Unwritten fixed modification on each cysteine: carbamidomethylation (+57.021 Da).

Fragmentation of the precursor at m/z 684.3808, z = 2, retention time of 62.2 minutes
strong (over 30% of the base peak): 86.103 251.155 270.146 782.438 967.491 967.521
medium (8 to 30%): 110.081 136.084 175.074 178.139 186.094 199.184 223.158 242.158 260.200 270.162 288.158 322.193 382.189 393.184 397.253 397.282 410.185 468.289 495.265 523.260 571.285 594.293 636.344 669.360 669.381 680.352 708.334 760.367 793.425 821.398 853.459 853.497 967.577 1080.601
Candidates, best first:
1. SSLINALSNAHLK: confident
Formula: C59H102N18O19
Share of listed intensity explained: 32%
Backbone bonds with an ion: 9 of 12
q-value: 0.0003
Species: Helicobacter pylori
Neutral mass: 1366.747 Da
Residues whose order the peaks leave open: S8-N9, L12-K13
Peak assignments: 175.074 b2 | 260.200 y2 | 270.146 b3-H2O | 288.158 b3 | 397.253 y3 | 468.289 y4 | 669.360 y6 | 782.438 y7 | 853.497 y8 | 967.521 y9 | 1080.601 y10

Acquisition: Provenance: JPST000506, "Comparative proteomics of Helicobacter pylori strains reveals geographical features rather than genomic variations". The sample: organism: Helicobacter pylori. The protein sample was treated with trypsin for digestion.